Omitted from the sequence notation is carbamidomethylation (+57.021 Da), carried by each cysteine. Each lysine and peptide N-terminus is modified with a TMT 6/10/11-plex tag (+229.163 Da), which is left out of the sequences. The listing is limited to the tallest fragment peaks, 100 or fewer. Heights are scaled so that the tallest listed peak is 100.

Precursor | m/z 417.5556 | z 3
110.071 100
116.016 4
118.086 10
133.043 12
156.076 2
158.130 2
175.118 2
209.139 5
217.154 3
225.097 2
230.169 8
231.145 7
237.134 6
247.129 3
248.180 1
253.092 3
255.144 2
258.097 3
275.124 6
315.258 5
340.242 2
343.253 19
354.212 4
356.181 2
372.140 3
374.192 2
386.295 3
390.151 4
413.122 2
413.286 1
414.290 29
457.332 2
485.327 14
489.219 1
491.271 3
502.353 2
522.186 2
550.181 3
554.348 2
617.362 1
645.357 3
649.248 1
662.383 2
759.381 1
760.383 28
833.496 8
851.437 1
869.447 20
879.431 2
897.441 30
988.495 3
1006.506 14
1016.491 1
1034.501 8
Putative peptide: IAACDHHVV
Match confidence: almost certain
Elemental formula: C51[13C]4H88N15[15N]O15S; Precursor error: +0.7 ppm; Matched intensity: 87%; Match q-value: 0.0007; Protein's organism: Nematostella vectensis; Precursor neutral mass: 1249.645 Da; Peptide ends: one end was not made by the enzyme
Annotation: 118.086 = y1+, 217.154 = y2+, 354.212 = y3+, 491.271 = y4+, 343.253 = b1+, 414.290 = b2+, 485.327 = b3+, 645.357 = b4+, 760.383 = b5+, 897.441 = b6+, 1034.501 = b7+, 879.431 = b6-H2O+, 1016.491 = b7-H2O+, 315.258 = a1+, 386.295 = a2+, 457.332 = a3+, 617.362 = a4+, 869.447 = a6+, 1006.506 = a7+, 209.139 = HV-CO internal, 225.097 = DH-CO internal, 237.134 = HV internal, 247.129 = HH-CO internal, 253.092 = DH internal, 275.124 = HH internal, 374.192 = HHV internal, 390.151 = DHH internal, 413.122 = CDH internal, 489.219 = DHHV internal, 550.181 = CDHH internal, 110.071 = imm H, 133.043 = imm C(cam), 230.169 = tag ion

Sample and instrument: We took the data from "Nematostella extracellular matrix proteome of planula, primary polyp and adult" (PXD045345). Taxonomy: Nematostella vectensis. The sample: material: decellularized mesoglea (extracellular matrix). The protein sample was treated with trypsin for digestion. The data come from Q Exactive.